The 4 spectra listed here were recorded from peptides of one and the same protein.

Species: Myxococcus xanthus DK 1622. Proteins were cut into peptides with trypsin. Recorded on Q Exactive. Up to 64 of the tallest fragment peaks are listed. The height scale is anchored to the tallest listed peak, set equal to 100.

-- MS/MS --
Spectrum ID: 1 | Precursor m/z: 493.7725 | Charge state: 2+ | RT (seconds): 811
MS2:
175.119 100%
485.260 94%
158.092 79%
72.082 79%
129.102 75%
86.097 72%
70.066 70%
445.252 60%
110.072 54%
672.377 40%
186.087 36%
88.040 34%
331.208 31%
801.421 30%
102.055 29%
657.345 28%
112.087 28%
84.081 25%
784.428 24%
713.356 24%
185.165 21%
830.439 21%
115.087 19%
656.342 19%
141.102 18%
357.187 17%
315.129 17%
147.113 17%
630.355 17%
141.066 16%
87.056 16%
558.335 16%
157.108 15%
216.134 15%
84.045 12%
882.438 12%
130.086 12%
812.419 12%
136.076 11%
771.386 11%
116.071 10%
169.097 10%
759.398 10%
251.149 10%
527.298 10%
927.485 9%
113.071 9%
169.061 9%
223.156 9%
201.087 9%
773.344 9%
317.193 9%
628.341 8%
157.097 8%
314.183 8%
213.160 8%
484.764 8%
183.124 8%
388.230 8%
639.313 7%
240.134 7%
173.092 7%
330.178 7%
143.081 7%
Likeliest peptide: RAEGLEGVR
Assignment confidence: very high
Ion assignments: 72.082 [imm(V)], 84.045 [imm(E-H2O)], 86.097 [imm(L/I)], 102.055 [imm(E)], 112.087 [imm(R-NH3)], 157.108 [y1-H2O+], 158.092 [y1-NH3+], 175.119 [y1+], 314.183 [y3-NH3+], 331.208 [y3+], 357.187 [b3+], 484.764 [parent-H2O++], 485.260 [parent-NH3++], 527.298 [b5+], 628.341 [a6+], 630.355 [y6+], 639.313 [b6-NH3+], 656.342 [b6+], 713.356 [b7+], 759.398 [y7+], 784.428 [a8+], 812.419 [b8+], 830.439 [y8+]

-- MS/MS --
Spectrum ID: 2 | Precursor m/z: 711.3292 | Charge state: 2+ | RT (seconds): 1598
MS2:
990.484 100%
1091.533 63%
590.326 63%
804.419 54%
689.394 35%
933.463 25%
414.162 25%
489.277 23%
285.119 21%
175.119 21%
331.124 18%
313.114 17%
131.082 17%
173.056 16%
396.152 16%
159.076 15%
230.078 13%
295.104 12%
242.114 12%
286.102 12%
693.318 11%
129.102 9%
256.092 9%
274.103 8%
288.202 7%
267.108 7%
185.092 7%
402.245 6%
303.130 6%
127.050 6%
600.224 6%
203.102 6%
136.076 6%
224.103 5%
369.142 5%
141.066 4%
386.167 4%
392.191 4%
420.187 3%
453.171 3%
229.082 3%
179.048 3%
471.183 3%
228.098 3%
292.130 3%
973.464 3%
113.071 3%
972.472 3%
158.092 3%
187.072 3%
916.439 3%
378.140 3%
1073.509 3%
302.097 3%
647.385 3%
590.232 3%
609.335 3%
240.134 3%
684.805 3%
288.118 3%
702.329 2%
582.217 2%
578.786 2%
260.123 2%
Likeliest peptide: GDGTTGEDVTSNLR
Assignment confidence: very high
Ion assignments: 131.082 [int. GT-CO], 141.066 [int. GT-H2O], 158.092 [y1-NH3+], 159.076 [int. GT], 173.056 [b2+], 175.119 [y1+], 185.092 [int. TT-H2O], 187.072 [int. GE], 203.102 [int. TT], 230.078 [b3+], 242.114 [int. GTT-H2O], 256.092 [int. DGT-H2O], 260.123 [int. GTT], 274.103 [int. DGT], 288.118 [int. TGE], 288.202 [y2+], 302.097 [int. GED], 303.130 [a4+], 313.114 [b4-H2O+], 331.124 [b4+], 402.245 [y3+], 414.162 [b5-H2O+], 471.183 [b6-H2O+], 489.277 [y4+], 590.326 [y5+], 600.224 [b7-H2O+], 689.394 [y6+], 702.329 [parent-H2O++], 804.419 [y7+], 916.439 [y8-NH3+], 933.463 [y8+], 972.472 [y9-H2O+], 973.464 [y9-NH3+], 990.484 [y9+], 1091.533 [y10+]

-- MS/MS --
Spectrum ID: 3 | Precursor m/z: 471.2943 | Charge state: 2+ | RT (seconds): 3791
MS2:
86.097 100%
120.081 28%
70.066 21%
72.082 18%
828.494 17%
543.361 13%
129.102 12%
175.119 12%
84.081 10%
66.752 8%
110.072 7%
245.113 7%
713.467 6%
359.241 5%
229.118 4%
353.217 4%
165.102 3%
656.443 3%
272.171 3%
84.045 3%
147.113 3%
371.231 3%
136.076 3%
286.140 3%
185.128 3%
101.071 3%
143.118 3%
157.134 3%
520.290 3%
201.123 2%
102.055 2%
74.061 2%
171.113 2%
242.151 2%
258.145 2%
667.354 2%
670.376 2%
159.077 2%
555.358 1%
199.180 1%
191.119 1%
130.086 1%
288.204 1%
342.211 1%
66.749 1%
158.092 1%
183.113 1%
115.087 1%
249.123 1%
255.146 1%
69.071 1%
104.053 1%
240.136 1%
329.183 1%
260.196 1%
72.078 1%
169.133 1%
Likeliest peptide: LDGLAIALR
Assignment confidence: very high
Ion assignments: 86.097 [imm(L/I)], 143.118 [int. GL-CO], 157.134 [int. LA-CO], 158.092 [y1-NH3+], 171.113 [int. GL], 175.119 [y1+], 185.128 [int. LA], 201.123 [a2+], 229.118 [b2+], 242.151 [int. GLA], 258.145 [a3+], 286.140 [b3+], 288.204 [y2+], 342.211 [y3-NH3+], 359.241 [y3+], 543.361 [y5+], 656.443 [y6+], 713.467 [y7+], 828.494 [y8+]

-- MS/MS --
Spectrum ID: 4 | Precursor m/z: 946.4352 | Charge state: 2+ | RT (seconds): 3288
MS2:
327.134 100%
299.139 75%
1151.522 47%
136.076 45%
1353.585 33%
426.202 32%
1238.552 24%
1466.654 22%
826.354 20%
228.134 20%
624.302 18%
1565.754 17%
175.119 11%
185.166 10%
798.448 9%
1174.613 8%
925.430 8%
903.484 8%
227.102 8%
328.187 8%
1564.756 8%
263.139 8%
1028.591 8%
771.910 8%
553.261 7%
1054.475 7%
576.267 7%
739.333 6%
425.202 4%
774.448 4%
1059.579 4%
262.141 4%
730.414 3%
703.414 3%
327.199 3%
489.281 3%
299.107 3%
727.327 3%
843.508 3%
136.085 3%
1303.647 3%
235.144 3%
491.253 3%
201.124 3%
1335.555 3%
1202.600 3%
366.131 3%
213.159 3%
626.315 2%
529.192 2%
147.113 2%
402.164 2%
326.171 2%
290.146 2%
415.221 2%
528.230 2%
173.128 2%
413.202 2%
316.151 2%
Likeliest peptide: YYVLDSPEVSDAQYDK
Assignment confidence: very high
Ion assignments: 136.076 [imm(Y)], 147.113 [y1+], 185.166 [int. VL-CO], 213.159 [int. VL], 227.102 [int. PE], 235.144 [int. YV-CO], 262.141 [y2+], 263.139 [int. YV], 299.139 [a2+], 316.151 [int. LDS], 326.171 [int. PEV], 327.134 [b2+], 328.187 [int. VLD], 402.164 [int. SDAQ], 413.202 [int. LDSP], 415.221 [int. VLDS], 425.202 [y3+], 426.202 [b3+], 491.253 [int. YVLD], 528.230 [int. PEVSD], 553.261 [y4+], 576.267 [y10++], 624.302 [y5+], 739.333 [y6+], 826.354 [y7+], 925.430 [y8+], 1054.475 [y9+], 1151.522 [y10+], 1238.552 [y11+], 1335.555 [y12-H2O+], 1353.585 [y12+], 1466.654 [y13+], 1565.754 [y14+]
Likely also present: LNVSSSEDGVEATIGTGVR/2 at m/z 945.98, with 175.119 [y1+], 228.134 [b2+], 489.281 [y5+], 703.414 [y7+], 774.448 [y8+], 1059.579 [y11+], 1174.613 [y12+], 1303.647 [y13+], 1564.756 [y16+]

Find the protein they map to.
DNA ligase (ligA, Q1D0P7).

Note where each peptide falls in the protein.
YYVLDSPEVSDAQYDK (25-40), LDGLAIALR (118-126), GDGTTGEDVTSNLR (139-152), RAEGLEGVR (263-271).

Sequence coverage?
48/672 residues (7%).